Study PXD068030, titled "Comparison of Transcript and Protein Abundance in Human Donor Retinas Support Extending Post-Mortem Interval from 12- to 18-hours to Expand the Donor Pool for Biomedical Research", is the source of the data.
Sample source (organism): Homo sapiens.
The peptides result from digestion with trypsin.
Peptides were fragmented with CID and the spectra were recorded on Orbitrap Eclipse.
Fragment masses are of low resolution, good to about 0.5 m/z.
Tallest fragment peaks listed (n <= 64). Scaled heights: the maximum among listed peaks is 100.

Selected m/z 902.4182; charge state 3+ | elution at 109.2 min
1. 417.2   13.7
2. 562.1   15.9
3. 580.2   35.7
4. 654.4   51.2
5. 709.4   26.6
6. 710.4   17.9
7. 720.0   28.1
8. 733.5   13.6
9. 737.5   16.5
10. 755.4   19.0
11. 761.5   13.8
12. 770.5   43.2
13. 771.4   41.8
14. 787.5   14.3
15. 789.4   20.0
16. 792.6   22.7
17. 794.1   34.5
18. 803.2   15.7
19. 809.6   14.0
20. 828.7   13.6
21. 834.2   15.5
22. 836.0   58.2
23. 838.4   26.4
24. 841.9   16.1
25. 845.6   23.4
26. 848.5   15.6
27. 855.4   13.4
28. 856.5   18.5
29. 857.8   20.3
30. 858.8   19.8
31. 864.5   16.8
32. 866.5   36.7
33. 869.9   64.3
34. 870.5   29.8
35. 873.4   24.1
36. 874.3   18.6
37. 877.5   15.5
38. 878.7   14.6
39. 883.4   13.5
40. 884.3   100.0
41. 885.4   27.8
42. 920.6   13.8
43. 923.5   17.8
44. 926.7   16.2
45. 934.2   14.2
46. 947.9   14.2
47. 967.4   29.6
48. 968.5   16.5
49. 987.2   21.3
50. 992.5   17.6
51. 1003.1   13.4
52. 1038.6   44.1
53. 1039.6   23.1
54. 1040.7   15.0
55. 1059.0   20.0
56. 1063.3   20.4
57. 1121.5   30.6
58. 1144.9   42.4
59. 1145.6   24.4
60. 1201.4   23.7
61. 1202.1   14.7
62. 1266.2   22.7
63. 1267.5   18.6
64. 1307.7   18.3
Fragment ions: {"y3": 417.2, "y4": 580.2, "y5": 709.4, "y6": 838.4, "y7": 967.4, "y8": 1038.6, "y10": 1267.5, "y13^2+": 857.8, "y15^2+": 987.2, "b4": 733.5, "b5": 864.5, "b6": 992.5, "b7": 1121.5, "b8": 1307.7, "b8^2+": 654.4, "b9^2+": 720.0, "b10^2+": 770.5, "b12^2+": 869.9, "b16^2+": 1144.9, "b18^2+": 1266.2, "b10-H2O^2+": 761.5, "y7 isotope": 968.5, "y8 isotope": 1039.6}
Best hit: (tmtpro)-DLAEMQEWMTQAEEEYLER, 0.99
Modified residues: a TMTpro tag on the N-terminus
Chemical formula: C110[13C]7H178N26[15N]2O41S2
Theoretical neutral mass: 2704.2321 Da
Intensity explained: 41%
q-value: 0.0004
Protein match: Utrophin (UTRN, P46939)
Protein positions: 1133-1151
Residues the ladder does not order: D1-E4, L17-E18